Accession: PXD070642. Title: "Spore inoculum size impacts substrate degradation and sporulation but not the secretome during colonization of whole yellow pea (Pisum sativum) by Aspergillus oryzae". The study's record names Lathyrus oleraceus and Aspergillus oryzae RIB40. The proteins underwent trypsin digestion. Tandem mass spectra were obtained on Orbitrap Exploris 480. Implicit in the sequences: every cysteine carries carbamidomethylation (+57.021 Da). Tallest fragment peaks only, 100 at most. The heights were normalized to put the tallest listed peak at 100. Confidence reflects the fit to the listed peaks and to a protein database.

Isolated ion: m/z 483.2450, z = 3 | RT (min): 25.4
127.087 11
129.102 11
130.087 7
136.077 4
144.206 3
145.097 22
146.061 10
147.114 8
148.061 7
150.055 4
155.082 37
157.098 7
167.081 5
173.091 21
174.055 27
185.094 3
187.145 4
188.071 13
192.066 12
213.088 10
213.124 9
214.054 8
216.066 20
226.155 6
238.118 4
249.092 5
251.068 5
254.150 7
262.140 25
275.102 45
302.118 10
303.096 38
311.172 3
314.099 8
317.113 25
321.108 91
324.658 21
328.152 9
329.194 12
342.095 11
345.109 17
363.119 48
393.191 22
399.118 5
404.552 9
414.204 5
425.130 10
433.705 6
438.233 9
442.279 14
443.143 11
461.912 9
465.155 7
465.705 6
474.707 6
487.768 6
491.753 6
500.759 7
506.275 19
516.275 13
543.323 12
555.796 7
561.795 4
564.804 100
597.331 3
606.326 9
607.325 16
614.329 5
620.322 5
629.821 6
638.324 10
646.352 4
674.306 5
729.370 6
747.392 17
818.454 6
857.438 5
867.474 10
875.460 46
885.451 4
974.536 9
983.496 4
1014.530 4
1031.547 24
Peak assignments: 147.114 y1 +K | 262.140 y2 +D | 646.352 y5 +LRD | 747.392 y6 +T | 875.460 y8 +GA | 438.233 y8^2+ | 974.536 y9 +V | 487.768 y9^2+ | 1031.547 y10 +G | 516.275 y10^2+ | 564.804 y11^2+ +P | 638.324 y12^2+ +M[Oxidation] | 173.091 b2 +AT | 129.102 y1-H2O | 130.087 y1-NH3 | 857.438 y8-H2O | 1014.530 y10-NH3 | 555.796 y11-H2O^2+ | 606.326 y12-CH4SO^2+ | 155.082 b2-H2O | 302.118 b3-H2O | 145.097 a2 | 461.912 p-CH4SO^3+ | 254.150 int PGV | 311.172 int PGVG | 442.279 int ATLR
First choice: ATM[Oxidation]PGVGATLRDDK - 99%
PTMs: oxidation on M3
Theoretical neutral mass: 1446.7137 Da